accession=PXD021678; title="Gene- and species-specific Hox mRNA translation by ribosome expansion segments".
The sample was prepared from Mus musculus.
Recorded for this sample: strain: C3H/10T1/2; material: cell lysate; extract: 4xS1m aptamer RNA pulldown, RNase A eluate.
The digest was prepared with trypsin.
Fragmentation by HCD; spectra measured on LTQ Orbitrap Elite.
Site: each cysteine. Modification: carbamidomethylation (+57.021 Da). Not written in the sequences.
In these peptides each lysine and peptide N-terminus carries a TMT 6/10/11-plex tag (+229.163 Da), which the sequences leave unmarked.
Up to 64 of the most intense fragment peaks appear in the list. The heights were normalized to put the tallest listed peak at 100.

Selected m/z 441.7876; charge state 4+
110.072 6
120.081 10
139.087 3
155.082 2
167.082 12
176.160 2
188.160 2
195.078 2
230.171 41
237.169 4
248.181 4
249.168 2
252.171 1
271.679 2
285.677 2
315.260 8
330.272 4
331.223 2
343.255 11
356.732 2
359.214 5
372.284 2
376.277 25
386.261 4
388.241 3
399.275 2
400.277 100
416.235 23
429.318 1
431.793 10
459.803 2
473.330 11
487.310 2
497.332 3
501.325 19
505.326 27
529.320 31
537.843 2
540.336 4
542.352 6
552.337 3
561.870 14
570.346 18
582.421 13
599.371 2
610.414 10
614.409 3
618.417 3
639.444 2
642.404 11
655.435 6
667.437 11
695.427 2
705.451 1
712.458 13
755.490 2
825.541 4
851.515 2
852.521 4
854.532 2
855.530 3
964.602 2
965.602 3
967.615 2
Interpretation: EGIILFKEK
Confidence in the match: 99%
PTMs: only the fixed ones | Theoretical neutral mass: 1763.1165 Da | Precursor mass error: +2.7 ppm | Protein: Lupus La protein homolog (Ssb, P32067) | Protein positions: 269-277 | Precursor neutral mass: 1763.121 Da | Order not shown by the fragments: K7-E8
What each peak is:
- immonium F, 120.081
- whole tag, 230.171
- b1+, 359.214
- y1+, 376.277
- a2+, 388.241
- b2+, 416.235
- y3++, 431.793
- y2-H2O+, 487.310
- a3+, 501.325
- b3+, 529.320
- y5++, 561.870
- a4+, 614.409
- y6++, 618.417
- b4+, 642.404
- b5+, 755.490